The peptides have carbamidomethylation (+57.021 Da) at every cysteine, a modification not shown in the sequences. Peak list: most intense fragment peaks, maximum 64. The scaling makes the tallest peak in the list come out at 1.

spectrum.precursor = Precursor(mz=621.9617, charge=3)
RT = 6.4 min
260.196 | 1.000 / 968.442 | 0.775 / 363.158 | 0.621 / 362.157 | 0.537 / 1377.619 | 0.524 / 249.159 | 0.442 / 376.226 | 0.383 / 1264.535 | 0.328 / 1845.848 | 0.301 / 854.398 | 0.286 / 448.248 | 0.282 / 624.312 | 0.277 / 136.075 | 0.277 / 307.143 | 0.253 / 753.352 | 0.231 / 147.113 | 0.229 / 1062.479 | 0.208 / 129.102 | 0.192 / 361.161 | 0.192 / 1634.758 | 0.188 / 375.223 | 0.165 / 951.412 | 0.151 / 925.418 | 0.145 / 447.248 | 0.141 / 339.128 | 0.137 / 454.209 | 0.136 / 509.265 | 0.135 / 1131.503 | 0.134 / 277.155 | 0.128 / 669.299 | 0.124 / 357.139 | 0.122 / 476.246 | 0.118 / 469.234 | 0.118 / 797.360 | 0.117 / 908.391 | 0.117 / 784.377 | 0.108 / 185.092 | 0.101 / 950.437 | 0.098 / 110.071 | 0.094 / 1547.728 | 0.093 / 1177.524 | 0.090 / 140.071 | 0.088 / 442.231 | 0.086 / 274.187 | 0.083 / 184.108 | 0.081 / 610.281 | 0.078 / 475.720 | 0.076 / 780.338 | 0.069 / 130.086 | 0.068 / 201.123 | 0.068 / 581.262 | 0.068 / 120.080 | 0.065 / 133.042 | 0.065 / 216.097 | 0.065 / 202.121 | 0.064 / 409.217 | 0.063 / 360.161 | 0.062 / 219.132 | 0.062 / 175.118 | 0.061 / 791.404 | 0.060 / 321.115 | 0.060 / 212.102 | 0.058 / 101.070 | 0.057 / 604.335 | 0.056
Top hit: QTSGILSDHQQSQFCK [high]
Modifications: only the fixed ones
Monoisotopic mass: 1862.8581 Da
Error: +2.8 ppm
Bond coverage: 11 of 15
Peaks accounted for: 101.07 a1; 110.07 immonium H; 120.08 immonium F; 129.10 y1-18; 130.09 y1-17; 133.04 immonium C(cam); 147.11 y1; 202.12 a2; 212.10 b2-18; 307.14 y2; 357.14 b4-17; 454.21 y3; 669.30 y5; 780.34 y6-17; 784.38 b8-18; 797.36 y6; 908.39 y7-17; 925.42 y7; 1062.48 y8; 1264.54 y10; 1377.62 y11; 1547.73 y13; 1634.76 y14

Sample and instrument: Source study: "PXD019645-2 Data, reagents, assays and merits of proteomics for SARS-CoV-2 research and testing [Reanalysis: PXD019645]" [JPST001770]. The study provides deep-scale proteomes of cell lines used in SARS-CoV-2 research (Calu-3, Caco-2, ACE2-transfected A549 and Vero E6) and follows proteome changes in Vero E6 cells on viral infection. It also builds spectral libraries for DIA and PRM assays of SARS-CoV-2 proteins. Digest: trypsin. The data come from Orbitrap Fusion Lumos.